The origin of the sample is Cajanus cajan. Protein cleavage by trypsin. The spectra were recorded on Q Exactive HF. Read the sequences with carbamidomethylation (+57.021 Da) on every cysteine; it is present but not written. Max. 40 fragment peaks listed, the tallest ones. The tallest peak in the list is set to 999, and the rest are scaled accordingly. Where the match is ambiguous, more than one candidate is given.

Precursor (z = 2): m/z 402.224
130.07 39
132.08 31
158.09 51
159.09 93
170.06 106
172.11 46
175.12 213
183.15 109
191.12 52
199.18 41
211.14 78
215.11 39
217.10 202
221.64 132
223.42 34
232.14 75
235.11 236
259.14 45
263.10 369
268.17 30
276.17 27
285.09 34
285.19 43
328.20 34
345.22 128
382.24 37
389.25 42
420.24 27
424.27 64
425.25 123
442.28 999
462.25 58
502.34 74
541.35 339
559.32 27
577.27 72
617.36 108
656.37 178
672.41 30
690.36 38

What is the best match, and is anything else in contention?
1. FDVPLGR	firm

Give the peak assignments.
{"158.09": "y1-NH3", "175.12": "y1", "183.15": "int. PL-CO", "211.14": "int. PL", "215.11": "y2-NH3", "221.64": "y4²⁺", "232.14": "y2", "235.11": "a2", "263.10": "b2", "268.17": "int. PLG", "328.20": "y3-NH3", "345.22": "y3", "424.27": "y4-H2O", "425.25": "y4-NH3", "442.28": "y4", "541.35": "y5", "656.37": "y6"}